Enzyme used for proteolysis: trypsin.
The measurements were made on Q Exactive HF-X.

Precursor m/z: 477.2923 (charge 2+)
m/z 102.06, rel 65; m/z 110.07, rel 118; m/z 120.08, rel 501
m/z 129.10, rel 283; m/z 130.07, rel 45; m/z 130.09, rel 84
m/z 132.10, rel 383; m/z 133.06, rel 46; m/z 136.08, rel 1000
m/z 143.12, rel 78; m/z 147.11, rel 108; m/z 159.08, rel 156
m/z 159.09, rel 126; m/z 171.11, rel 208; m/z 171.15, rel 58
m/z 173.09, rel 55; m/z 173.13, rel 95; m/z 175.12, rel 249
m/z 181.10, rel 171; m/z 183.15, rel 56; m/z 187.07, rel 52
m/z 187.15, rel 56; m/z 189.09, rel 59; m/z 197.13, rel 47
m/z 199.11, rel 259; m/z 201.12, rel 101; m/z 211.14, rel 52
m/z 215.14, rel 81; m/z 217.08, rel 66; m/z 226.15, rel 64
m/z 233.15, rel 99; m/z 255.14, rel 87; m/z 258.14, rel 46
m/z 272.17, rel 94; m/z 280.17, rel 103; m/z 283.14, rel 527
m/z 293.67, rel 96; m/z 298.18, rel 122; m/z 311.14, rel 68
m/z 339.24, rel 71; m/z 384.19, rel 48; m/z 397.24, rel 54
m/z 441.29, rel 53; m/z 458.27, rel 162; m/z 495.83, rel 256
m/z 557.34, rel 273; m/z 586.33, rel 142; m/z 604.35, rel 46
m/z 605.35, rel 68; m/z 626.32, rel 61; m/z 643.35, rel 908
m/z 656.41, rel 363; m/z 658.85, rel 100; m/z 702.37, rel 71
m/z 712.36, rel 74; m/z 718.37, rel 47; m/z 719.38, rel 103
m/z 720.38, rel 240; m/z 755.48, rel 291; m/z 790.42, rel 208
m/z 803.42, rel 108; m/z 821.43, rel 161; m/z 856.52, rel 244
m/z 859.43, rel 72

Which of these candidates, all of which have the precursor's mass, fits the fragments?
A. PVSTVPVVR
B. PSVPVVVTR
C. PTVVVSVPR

C (PTVVVSVPR).

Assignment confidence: almost certain
Ions assigned:
- y6, 656.41
- y7, 755.48
- y5, 557.34
- b2, 199.11
- y1, 175.12
- y8, 856.52
- a2, 171.11
- b2-18, 181.10
- y4, 458.27
- b3, 298.18
- b3-18, 280.17
- y2, 272.17
- y2-17, 255.14
- b4, 397.24